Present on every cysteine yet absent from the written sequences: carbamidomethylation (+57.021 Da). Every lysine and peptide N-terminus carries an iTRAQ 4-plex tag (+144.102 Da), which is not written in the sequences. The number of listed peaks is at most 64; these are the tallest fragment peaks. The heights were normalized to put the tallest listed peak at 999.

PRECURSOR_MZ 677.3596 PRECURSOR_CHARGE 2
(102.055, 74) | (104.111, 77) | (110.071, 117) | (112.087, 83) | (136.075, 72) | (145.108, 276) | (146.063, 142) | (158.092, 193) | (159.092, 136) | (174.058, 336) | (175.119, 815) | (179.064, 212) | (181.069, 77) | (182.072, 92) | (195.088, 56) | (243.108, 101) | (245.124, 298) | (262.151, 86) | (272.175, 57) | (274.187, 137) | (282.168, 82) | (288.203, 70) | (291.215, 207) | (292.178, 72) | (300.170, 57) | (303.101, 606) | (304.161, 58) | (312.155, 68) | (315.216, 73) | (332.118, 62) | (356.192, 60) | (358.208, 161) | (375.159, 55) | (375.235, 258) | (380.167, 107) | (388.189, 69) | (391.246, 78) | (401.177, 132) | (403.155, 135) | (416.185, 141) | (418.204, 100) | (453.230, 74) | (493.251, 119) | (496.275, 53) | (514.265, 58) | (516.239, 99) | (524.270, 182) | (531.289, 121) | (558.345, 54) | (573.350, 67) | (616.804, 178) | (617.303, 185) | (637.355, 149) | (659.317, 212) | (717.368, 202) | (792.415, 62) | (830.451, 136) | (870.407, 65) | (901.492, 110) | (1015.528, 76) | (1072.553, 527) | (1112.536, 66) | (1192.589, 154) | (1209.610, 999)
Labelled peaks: 175.119: y1, 304.161: y2, 418.204: y3, 531.289: y4, 717.368: y5, 830.451: y6, 901.492: y7, 1015.528: y8, 1072.553: y9, 282.168: b1, 453.230: b3, 524.270: b4, 637.355: b5, 158.092: y1-NH3, 401.177: y3-NH3, 514.265: y4-NH3, 496.275: a4, 243.108: int(GNA), 356.192: int(GNAL), 102.055: imm. E, 110.071: imm. H, 112.087: imm. R-NH3, 159.092: imm. W, 145.108: tag ion
Sequences that fit:
  HGNALWLNER | very high, 99%
Mods: only the fixed ones
Theoretical neutral mass: 1352.7071 Da
Precursor error: -1.8 ppm
Intensity explained: 39%
Bond coverage: 9 of 9
Protein: Propionyl-CoA carboxylase alpha chain, mitochondrial (Pcca, Q91ZA3)
Location: 275-284
Measured neutral mass: 1352.705 Da
Order taken from the database: none

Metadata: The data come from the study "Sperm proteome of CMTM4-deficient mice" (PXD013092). Species: Mus musculus. The sample: material: sperm; itraq mix: Cmtm4 knockout and wild type. The peptides come from proteins digested with trypsin. The instrument was Q Exactive.